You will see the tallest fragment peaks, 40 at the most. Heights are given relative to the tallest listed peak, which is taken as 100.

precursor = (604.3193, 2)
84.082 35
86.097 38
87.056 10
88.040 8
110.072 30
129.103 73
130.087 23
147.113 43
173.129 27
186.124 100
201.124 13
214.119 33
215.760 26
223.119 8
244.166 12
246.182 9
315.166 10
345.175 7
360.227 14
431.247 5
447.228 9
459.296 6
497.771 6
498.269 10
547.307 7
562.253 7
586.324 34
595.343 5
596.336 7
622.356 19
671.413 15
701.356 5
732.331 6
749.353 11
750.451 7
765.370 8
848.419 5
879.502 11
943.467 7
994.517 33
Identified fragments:
y1+: 147.113
y2+: 246.182
y3+: 360.227
y4+: 459.296
y5+: 622.356
y6+: 750.451
y7+: 879.502
y8+: 994.517
y8++: 497.771
y9++: 547.307
b2+: 214.119
b6+: 749.353
b7+: 848.419
y1-H2O+: 129.103
y1-NH3+: 130.087
y7-H2O++: 431.247
b6-NH3+: 732.331
a1+: 87.056
a2+: 186.124
immonium K-NH3: 84.082
immonium D: 88.040
Proposed sequence: NVDEKYVNVK (very high, 99%)
Elemental formula: C53H86N14O18
Theoretical neutral mass: 1206.6245 Da
Precursor mass error: -0.3 ppm
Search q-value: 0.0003
Protein's organism: Plasmodium falciparum
Order not shown by the fragments: none

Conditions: Organism: Plasmodium falciparum 3D7. Experimental condition: strain: 3D7. Protein cleavage by trypsin. MS/MS on Q Exactive HF-X, fragmentation by HCD.